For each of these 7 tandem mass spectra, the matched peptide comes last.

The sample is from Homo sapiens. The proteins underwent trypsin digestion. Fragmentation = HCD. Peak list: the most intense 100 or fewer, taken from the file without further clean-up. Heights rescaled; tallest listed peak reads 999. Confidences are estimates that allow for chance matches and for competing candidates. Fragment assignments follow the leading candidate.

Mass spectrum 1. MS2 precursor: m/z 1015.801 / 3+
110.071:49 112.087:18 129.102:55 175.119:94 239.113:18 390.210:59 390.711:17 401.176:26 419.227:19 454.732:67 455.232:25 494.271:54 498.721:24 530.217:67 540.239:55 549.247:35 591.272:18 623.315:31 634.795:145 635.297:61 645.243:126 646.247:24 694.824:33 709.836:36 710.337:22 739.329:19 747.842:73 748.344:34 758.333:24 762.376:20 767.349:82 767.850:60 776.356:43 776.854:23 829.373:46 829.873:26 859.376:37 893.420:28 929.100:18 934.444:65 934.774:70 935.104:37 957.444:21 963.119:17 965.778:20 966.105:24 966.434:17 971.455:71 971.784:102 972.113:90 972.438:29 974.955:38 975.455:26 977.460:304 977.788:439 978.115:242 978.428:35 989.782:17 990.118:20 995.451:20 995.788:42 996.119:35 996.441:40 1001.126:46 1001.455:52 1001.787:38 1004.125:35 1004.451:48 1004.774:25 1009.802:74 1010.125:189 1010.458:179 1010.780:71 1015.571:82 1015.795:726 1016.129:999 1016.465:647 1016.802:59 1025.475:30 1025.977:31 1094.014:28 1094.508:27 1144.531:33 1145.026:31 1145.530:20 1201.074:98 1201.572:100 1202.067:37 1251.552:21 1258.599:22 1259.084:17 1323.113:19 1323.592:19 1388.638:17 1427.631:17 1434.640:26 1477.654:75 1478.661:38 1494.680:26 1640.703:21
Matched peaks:
1016.129 → prec+++ isotope
1015.795 → prec+++
1016.465 → prec+++ 2nd isotope
977.788 → y24+++ isotope
977.460 → y24+++
978.115 → y24+++ 2nd isotope
1010.125 → prec-NH3+++
1010.458 → prec-NH3+++ isotope
634.795 → y11++
645.243 → b5
1201.572 → y20++ isotope
1201.074 → y20++
175.119 → y1
767.349 → b12-H2O++
1477.654 → y13-NH3
1009.802 → prec-H2O+++
747.842 → y13++
934.774 → y23+++ isotope
454.732 → y7++
530.217 → b4
934.444 → y23+++
635.297 → y11++ isotope
767.850 → b12-H2O++ isotope
390.210 → y6++
1016.802 → prec+++ 3rd isotope
540.239 → b9-H2O++
494.271 → y4
110.071 → imm(H)
829.373 → y14++
776.356 → b12++
996.441 → b8
1478.661 → y13-NH3 isotope
974.955 → y16++
1202.067 → y20++ 2nd isotope
859.376 → b7
935.104 → y23+++ 2nd isotope
549.247 → b9++
978.428 → b8-H2O
748.344 → y13++ isotope
1144.531 → y19++
694.824 → b11++
1025.977 → y17++ isotope
623.315 → y5
1145.026 → y19++ isotope
1025.475 → y17++
893.420 → y15++
1094.014 → y18++
1094.508 → y18++ isotope
1494.680 → y13
829.873 → y14++ isotope
401.176 → b3
975.455 → y16++ isotope
455.232 → y7++ isotope
646.247 → b5 isotope
758.333 → b6
498.721 → b8++
776.854 → b12++ isotope
1258.599 → y21++
1251.552 → y11-NH3
1640.703 → y14-NH3
1145.530 → y19++ 2nd isotope
1323.113 → y22++
739.329 → y13-NH3++
112.087 → imm(R-NH3)
239.113 → internal TH
1388.638 → b11
390.711 → y6++ isotope
1427.631 → b24-NH3++
Peptide: DEREDITHTYKYPEGSSEEREAFTR, 0.99
Modified residues: none
Protein's organism: Homo sapiens

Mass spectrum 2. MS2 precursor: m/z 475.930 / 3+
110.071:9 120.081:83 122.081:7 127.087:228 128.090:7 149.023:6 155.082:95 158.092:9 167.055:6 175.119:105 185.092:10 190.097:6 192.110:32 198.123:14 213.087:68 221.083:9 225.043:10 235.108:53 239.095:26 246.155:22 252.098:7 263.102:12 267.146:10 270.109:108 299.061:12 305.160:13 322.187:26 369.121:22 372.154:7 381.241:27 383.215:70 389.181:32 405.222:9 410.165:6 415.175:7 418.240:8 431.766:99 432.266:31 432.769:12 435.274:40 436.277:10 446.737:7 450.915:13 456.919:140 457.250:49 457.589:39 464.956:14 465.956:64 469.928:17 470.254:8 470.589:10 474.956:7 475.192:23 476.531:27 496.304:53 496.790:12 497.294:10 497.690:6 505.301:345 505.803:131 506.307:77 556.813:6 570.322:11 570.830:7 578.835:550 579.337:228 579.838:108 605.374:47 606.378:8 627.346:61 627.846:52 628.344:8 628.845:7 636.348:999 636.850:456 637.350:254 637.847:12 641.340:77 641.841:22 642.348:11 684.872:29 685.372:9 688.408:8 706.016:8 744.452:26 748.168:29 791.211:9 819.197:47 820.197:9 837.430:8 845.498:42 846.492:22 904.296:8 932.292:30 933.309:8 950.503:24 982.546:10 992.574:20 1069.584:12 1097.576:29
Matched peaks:
636.348 → y10++
578.835 → y9++
636.850 → y10++ isotope
505.301 → y8++
637.350 → y10++ 2nd isotope
127.087 → a2
579.337 → y9++ isotope
456.919 → y11+++
505.803 → y8++ isotope
579.838 → y9++ 2nd isotope
270.109 → b3
175.119 → y1
431.766 → y7++
155.082 → b2
120.081 → imm(F)
506.307 → y8++ 2nd isotope
213.087 → internal PD
627.346 → y10-H2O++
235.108 → internal DF-CO
627.846 → y10-H2O++ isotope
457.250 → y11+++ isotope
605.374 → y5
845.498 → y7-NH3
435.274 → y3
457.589 → y11+++ 2nd isotope
432.266 → y7++ isotope
684.872 → y11++
381.241 → y6++
744.452 → y6-NH3
322.187 → y2
992.574 → y8-NH3
469.928 → prec-H2O+++
305.160 → y2-NH3
263.102 → internal DF
432.769 → y7++ 2nd isotope
496.790 → y8-NH3++
637.847 → y10++ 3rd isotope
570.322 → y9-NH3++
185.092 → internal PD-CO
497.294 → y8-NH3++ isotope
470.589 → prec-NH3+++ isotope
436.277 → y3 isotope
158.092 → y1-NH3
405.222 → internal FTR
685.372 → y11++ isotope
606.378 → y5 isotope
418.240 → y3-NH3
628.344 → y10-H2O++ 2nd isotope
470.254 → prec-NH3+++
252.098 → b3-H2O
128.090 → a2 isotope
628.845 → y10-H2O++ 3rd isotope
Peptide: GPDFFTRVALFR, 0.90
Modified residues: none
Protein's organism: Homo sapiens

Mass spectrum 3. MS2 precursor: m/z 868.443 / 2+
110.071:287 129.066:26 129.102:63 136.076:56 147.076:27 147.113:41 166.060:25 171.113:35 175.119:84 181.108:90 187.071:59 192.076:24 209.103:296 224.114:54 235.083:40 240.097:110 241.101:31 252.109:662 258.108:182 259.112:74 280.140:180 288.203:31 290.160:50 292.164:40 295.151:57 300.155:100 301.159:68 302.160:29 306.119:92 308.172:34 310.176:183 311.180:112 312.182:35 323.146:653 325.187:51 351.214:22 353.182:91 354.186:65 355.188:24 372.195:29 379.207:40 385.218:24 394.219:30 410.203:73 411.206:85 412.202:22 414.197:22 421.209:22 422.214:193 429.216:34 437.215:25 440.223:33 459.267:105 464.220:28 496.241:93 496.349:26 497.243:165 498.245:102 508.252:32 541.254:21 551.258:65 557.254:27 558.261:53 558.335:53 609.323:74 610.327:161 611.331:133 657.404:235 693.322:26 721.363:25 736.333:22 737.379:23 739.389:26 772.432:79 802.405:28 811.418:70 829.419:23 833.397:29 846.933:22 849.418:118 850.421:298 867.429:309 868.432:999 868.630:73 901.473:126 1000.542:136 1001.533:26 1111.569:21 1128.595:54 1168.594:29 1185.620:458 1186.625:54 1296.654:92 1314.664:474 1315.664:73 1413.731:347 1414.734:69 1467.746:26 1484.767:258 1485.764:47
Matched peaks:
252.109 → b2
323.146 → b3
1314.664 → y12
1185.620 → y11
1413.731 → y13
209.103 → internal HA
110.071 → imm(H)
1484.767 → y14
657.404 → y6
422.214 → b4
1000.542 → y9
901.473 → y8
459.267 → y4
300.155 → internal AVE
1296.654 → y12-H2O
181.108 → internal HA-CO
175.119 → y1
772.432 → y7
1315.664 → y12 isotope
811.418 → y15++
1414.734 → y13 isotope
551.258 → b5
187.071 → internal EG
295.151 → a3
1128.595 → y10
1186.625 → y11 isotope
224.114 → a2
558.335 → y5
1485.764 → y14 isotope
171.113 → internal AV
308.172 → internal HAV
288.203 → y2
394.219 → a4
1168.594 → y11-NH3
802.405 → y15-H2O++
1467.746 → y14-NH3
437.215 → internal HAVE
385.218 → y3-NH3
736.333 → b7
414.197 → internal VEGQ
1111.569 → y10-NH3
Peptide: [Carbamyl]-AHAVEGQVEDVVGNLR, 0.99
Modified residues: carbamylation on the N-terminus
Protein's organism: Homo sapiens

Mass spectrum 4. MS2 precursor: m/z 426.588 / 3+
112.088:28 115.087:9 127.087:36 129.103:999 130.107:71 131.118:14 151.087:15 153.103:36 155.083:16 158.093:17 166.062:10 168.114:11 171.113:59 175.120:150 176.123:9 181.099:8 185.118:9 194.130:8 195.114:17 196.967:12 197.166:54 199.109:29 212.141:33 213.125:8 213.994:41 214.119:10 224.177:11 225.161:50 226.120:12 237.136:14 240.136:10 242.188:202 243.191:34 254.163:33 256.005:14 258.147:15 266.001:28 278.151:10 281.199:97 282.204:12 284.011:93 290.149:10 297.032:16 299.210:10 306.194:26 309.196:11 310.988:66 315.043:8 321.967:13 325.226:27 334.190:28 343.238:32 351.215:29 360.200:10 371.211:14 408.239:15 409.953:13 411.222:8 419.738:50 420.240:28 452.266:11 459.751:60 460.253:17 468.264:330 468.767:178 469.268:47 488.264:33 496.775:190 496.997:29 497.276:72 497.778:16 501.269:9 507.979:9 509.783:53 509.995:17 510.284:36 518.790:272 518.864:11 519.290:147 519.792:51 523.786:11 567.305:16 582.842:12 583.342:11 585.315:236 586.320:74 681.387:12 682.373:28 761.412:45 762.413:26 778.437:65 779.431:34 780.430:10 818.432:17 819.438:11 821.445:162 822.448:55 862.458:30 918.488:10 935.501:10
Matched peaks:
468.264 → y8++
518.790 → y9++
585.315 → y5
242.188 → b2
468.767 → y8++ isotope
821.445 → y7-NH3
175.120 → y1
519.290 → y9++ isotope
586.320 → y5 isotope
459.751 → y8-NH3++
171.113 → internal TP-CO
822.448 → y7-NH3 isotope
509.783 → y9-H2O++
519.792 → y9++ 2nd isotope
225.161 → b2-NH3
419.738 → y7++
469.268 → y8++ 2nd isotope
510.284 → y9-H2O++ isotope
243.191 → b2 isotope
254.163 → internal PR
488.264 → y4
343.238 → b3
199.109 → internal TP
351.215 → internal PPR
112.088 → imm(R-NH3)
420.240 → y7++ isotope
325.226 → b3-H2O
195.114 → internal PP
158.093 → y1-NH3
460.253 → y8-NH3++ isotope
371.211 → y6++
582.842 → y10++
226.120 → internal PQ
224.177 → b2-H2O
583.342 → y10++ isotope
452.266 → internal TPPR
918.488 → y8-NH3
360.200 → y3
176.123 → y1 isotope
411.222 → y7-NH3++
181.099 → internal TP-H2O
Peptide: LKTPPRPQGQR, 0.99
Modified residues: none
Protein's organism: Homo sapiens

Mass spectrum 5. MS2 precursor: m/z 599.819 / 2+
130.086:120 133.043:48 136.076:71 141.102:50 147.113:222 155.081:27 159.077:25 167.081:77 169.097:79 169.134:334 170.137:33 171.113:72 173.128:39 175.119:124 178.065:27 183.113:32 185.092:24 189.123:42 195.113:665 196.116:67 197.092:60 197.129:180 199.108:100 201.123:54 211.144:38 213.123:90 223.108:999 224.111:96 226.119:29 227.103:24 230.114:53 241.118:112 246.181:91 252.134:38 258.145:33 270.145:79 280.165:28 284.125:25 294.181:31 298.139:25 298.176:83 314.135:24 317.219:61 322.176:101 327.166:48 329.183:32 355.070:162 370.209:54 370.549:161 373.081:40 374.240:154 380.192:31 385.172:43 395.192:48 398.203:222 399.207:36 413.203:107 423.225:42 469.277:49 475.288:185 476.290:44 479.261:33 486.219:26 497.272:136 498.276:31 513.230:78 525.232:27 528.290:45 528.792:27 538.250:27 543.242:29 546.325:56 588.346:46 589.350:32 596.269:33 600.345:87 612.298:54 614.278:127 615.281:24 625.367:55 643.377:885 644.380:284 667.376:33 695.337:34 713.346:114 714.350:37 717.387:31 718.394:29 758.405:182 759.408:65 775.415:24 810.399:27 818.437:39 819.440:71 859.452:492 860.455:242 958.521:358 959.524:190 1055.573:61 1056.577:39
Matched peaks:
223.108 → b2-H2O
643.377 → y7
859.452 → y9
958.521 → y10
169.134 → internal PV-CO
644.380 → y7 isotope
860.455 → y9 isotope
147.113 → y1
398.203 → internal PATGA
959.524 → y10 isotope
475.288 → y5
758.405 → y8
197.129 → internal PV
374.240 → y4
497.272 → internal PATGAV
130.086 → y1-NH3
241.118 → b2
413.203 → internal PVTD
322.176 → b3-H2O
224.111 → b2-H2O isotope
246.181 → y2
213.123 → a2
298.176 → internal PVT
169.097 → internal PA
270.145 → internal PAT
171.113 → internal AV
759.408 → y8 isotope
317.219 → y3
1055.573 → y11
546.325 → y6
625.367 → y7-H2O
201.123 → internal VT
230.114 → internal ATG
141.102 → internal PA-CO
327.166 → internal PATG
528.290 → y11++
476.290 → y5 isotope
385.172 → internal TDPA
423.225 → b4-H2O
173.128 → internal VT-CO
1056.577 → y11 isotope
252.134 → internal PAT-H2O
399.207 → internal PATGA isotope
170.137 → internal PV-CO isotope
183.113 → internal VT-H2O
329.183 → internal TGAV
498.276 → internal PATGAV isotope
280.165 → internal PVT-H2O
528.792 → y11++ isotope
538.250 → b5-H2O
284.125 → internal DPA
159.077 → internal TG
314.135 → internal TDP
Peptide: [Acetyl]-TPVTDPATGAVK, 0.99
Modified residues: acetylation on the N-terminus
Protein's organism: Homo sapiens

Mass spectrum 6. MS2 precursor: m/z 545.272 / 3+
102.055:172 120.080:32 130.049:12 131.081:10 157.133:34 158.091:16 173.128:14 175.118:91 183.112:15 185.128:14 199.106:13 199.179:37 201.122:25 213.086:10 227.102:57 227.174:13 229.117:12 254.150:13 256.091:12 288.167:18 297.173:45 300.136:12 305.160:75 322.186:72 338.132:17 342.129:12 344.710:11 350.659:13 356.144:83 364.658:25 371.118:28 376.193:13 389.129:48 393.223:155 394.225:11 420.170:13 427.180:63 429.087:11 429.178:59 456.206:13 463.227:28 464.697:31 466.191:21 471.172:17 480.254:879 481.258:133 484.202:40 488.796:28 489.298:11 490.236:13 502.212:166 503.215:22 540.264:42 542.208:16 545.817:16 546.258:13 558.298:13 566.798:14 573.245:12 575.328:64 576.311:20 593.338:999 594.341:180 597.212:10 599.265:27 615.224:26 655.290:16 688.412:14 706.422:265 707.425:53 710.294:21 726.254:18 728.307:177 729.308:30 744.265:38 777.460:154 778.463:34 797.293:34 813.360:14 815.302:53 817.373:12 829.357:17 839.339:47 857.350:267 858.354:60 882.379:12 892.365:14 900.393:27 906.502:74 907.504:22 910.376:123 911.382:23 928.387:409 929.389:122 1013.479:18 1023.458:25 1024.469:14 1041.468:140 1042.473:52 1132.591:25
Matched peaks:
593.338 → y5
480.254 → y4
928.387 → b9
857.350 → b8
706.422 → y6
594.341 → y5 isotope
728.307 → b7
102.055 → imm(E)
502.212 → b5
393.223 → y3
777.460 → y7
1041.468 → b10
481.258 → y4 isotope
910.376 → b9-H2O
929.389 → b9 isotope
175.118 → y1
356.144 → internal PEE
305.160 → y2-NH3
906.502 → y8
322.186 → y2
575.328 → y5-H2O
427.180 → internal PEEA
858.354 → b8 isotope
227.102 → internal PE
707.425 → y6 isotope
1042.473 → b10 isotope
389.129 → internal N[Deamidated]GTD
839.339 → b8-H2O
297.173 → y5++
540.264 → internal PEEAI
484.202 → b5-H2O
199.179 → internal IL-CO
157.133 → internal AI-CO
778.463 → y7 isotope
120.080 → imm(F)
729.308 → b7 isotope
463.227 → y4-NH3
599.265 → b6
900.393 → a9
201.122 → a2
1023.458 → b10-H2O
1132.591 → y10
911.382 → b9-H2O isotope
907.504 → y8 isotope
503.215 → b5 isotope
710.294 → b7-H2O
576.311 → y5-NH3
288.167 → y5-H2O++
1013.479 → a10
829.357 → a8
471.172 → internal DPEE
338.132 → internal PEE-H2O
158.091 → y1-NH3
688.412 → y6-H2O
566.798 → y10++
1024.469 → b10-H2O isotope
185.128 → internal AI
227.174 → internal IL
376.193 → y3-NH3
199.106 → internal PE-CO
342.129 → internal DPE
229.117 → b2
394.225 → y3 isotope
344.710 → y6-H2O++
213.086 → internal DP
Peptide: LN[Deamidated]GTDPEEAILSAFR, 0.99
Modified residues: deamidation on N2
Protein's organism: Homo sapiens

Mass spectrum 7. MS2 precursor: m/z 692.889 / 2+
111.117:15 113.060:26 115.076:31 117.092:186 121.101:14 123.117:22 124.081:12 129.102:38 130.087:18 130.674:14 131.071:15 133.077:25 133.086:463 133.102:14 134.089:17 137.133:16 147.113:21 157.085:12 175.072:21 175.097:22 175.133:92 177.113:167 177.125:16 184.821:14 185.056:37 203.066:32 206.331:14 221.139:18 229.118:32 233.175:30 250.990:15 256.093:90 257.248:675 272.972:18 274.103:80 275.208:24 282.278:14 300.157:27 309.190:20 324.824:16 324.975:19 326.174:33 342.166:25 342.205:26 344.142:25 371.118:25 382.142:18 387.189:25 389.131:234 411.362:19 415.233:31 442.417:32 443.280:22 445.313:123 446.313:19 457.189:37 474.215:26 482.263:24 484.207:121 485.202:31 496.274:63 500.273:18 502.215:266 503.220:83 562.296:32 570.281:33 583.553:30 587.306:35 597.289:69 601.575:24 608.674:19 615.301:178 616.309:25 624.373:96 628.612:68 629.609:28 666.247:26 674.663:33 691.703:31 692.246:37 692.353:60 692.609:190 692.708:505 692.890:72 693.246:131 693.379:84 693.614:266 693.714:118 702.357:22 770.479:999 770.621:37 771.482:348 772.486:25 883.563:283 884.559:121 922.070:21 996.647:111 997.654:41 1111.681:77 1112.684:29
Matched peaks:
770.479 → y7
771.482 → y7 isotope
883.563 → y8
502.215 → b5
389.131 → b4
615.301 → b6
445.313 → y4
884.559 → y8 isotope
484.207 → b5-H2O
996.647 → y9
624.373 → internal PLDGLK
256.093 → b3-H2O
503.220 → b5 isotope
274.103 → b3
1111.681 → y10
692.890 → prec++
597.289 → b6-H2O
496.274 → internal PLDGL
997.654 → y9 isotope
129.102 → y1-H2O
185.056 → b2-H2O
587.306 → a6
326.174 → internal PLD
203.066 → b2
229.118 → internal DL
1112.684 → y10 isotope
300.157 → internal ADL
342.205 → internal DLL
616.309 → b6 isotope
387.189 → internal SADL
772.486 → y7 2nd isotope
371.118 → b4-H2O
275.208 → y2
147.113 → y1
175.072 → a2
446.313 → y4 isotope
130.087 → y1-NH3
Peptide: DSADLLPLDGLKK, 0.99
Modified residues: none
Protein's organism: Homo sapiens